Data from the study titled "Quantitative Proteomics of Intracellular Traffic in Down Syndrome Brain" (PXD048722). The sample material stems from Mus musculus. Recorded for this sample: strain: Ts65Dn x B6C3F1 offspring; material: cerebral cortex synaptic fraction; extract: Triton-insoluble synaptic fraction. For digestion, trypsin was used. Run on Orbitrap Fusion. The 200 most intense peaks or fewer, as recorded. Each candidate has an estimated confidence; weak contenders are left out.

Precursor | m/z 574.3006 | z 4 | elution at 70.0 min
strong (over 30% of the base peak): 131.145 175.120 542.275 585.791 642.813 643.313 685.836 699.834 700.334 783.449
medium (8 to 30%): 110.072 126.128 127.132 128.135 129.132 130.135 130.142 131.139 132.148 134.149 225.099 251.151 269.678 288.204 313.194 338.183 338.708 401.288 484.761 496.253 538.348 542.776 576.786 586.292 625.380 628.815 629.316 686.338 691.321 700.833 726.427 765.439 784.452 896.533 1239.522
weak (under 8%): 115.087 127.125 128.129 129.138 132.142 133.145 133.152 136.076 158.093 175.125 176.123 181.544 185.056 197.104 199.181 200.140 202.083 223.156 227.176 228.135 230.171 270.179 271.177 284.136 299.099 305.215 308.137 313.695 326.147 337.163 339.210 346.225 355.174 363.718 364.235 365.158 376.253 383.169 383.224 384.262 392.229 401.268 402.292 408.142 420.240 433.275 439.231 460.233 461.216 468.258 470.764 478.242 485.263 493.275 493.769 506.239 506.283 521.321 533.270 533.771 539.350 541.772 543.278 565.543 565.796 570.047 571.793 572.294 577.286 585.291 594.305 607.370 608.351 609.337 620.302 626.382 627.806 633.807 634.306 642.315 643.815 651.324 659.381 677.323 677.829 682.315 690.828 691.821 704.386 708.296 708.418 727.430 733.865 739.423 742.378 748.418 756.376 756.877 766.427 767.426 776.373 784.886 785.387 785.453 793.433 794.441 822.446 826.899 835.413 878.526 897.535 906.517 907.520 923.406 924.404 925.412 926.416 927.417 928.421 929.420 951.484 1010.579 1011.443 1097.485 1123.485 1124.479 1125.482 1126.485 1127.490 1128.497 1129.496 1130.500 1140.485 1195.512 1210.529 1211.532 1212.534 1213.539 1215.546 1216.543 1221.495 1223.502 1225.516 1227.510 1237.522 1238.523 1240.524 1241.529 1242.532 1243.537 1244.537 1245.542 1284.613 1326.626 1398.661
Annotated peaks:
y1 175.120
y2 288.204
y3 401.288
y4 538.348
y4++ 269.678
y5 625.380
y5++ 313.194
y6 726.427
y6++ 363.718
y7 783.449
y7++ 392.229
y8 896.533
y9 1010.579
b1 376.253
b2 433.275
b4++ 338.708
b5++ 420.240
b6++ 484.761
b7++ 542.275
b8++ 585.791
b9 1284.613
b9++ 642.813
b10 1398.661
b10++ 699.834
b11++ 756.376
b12++ 784.886
b13++ 835.413
y1-NH3 158.093
y2-NH3 271.177
y3-NH3 384.262
y4-NH3 521.321
y5-H2O 607.370
y5-NH3 608.351
y6-H2O 708.418
y7-H2O 765.439
y7-NH3 766.427
y7-H2O++ 383.224
y8-H2O 878.526
b4-NH3 659.381
b5-NH3 822.446
b6-NH3 951.484
b7-H2O++ 533.270
b8-H2O++ 576.786
b9-H2O++ 633.807
b9-NH3++ 634.306
b10-H2O++ 690.828
b10-NH3++ 691.321
b12-NH3++ 776.373
b13-NH3++ 826.899
prec-NH3++++ 570.047
internal SH-CO 197.104
internal LL-CO 199.181
internal NL-CO 200.140
internal SN 202.083
internal HL-CO 223.156
internal SH 225.099
internal LL 227.176
internal NL 228.135
internal HL 251.151
internal TSH-H2O 308.137
internal TSH 326.147
internal SHL 338.183
internal HLL 364.235
internal GTSH 383.169
internal YED 408.142
internal TSHL 439.231
H immonium 110.072
Y immonium 136.076
tag ion 305.215
reporter 126.128
reporter 127.125
reporter 127.132
reporter 128.129
reporter 128.135
reporter 129.132
reporter 129.138
reporter 130.135
reporter 130.142
reporter 131.139
reporter 131.145
reporter 132.142
reporter 132.148
reporter 133.145
reporter 133.152
reporter 134.149
y1 isotope 176.123
y4++ isotope 270.179
y5++ isotope 313.695
b4++ isotope 339.210
y3 isotope 402.292
b6++ isotope 485.263
b7-H2O++ isotope 533.771
y4 isotope 539.350
b7++ isotope 542.776
b7++ 2nd isotope 543.278
b8-H2O++ isotope 577.286
b8++ isotope 586.292
y5 isotope 626.382
b9++ isotope 643.313
b9++ 2nd isotope 643.815
b10-NH3++ isotope 691.821
b10++ isotope 700.334
b10++ 2nd isotope 700.833
y6 isotope 727.430
b11++ isotope 756.877
y7-NH3 isotope 767.426
y7 isotope 784.452
b12++ isotope 785.387
y7 2nd isotope 785.453
y8 isotope 897.535
ID: [TMTpro]-AGSRYEDSNNLGTSHLLR (99%)
Elemental formula: C90[13C]7H157N29[15N]2O33
Mass error: -0.1 ppm
Share of listed intensity explained: 78%
Backbone bonds with an ion: 16 of 17
Taxon: Mus musculus
Observed mass: 2293.173 Da